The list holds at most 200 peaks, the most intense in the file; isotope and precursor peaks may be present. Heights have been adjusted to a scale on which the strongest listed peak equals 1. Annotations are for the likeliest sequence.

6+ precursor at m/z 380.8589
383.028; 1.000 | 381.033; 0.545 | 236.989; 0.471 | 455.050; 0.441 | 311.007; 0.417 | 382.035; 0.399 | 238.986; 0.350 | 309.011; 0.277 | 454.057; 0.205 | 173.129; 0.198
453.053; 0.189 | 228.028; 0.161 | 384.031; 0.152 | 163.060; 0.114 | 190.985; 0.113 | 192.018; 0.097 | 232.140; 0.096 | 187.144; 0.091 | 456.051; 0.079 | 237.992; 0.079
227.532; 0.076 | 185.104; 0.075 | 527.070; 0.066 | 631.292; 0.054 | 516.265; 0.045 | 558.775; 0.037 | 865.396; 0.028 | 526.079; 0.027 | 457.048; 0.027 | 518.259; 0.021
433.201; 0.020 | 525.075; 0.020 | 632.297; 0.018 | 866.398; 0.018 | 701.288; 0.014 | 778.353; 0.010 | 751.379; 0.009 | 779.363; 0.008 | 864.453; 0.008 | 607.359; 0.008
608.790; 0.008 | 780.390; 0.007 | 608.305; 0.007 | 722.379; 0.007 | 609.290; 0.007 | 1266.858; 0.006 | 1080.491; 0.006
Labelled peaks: 232.140 (y2 +GR) | 185.104 (y3++ +H) | 516.265 (y4 +F) | 631.292 (y5 +D) | 778.353 (y6 +F) | 865.396 (y7 +S) | 433.201 (y7++) | 608.305 (y15+++) | 173.129 (a2) | 632.297 (y5 M+1) | 779.363 (y6 M+1) | 866.398 (y7 M+1)
Leading candidate: SIAADHKDLIHDVSFDFHGR
Confidence: 0.90
Formula: C101H150N30O31 | Theoretical neutral mass: 2279.1083 Da | Precursor mass error: +0.6 ppm | Matched intensity: 9% | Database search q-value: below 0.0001 | Protein: Nucleoporin SEH1 (Seh1l, Q8R2U0) | Neutral mass: 2279.110 Da | Order not fixed by the main ion series: S1-D5, H6-V13, G19-R20

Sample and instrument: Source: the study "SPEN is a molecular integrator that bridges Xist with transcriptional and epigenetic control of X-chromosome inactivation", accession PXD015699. Species of origin: Mus musculus. Sample conditions: material: nuclear extract; extract: GFP-trap immunoprecipitate. The protease used was trypsin. Acquisition details: instrument Q Exactive HF-X, fragmentation HCD.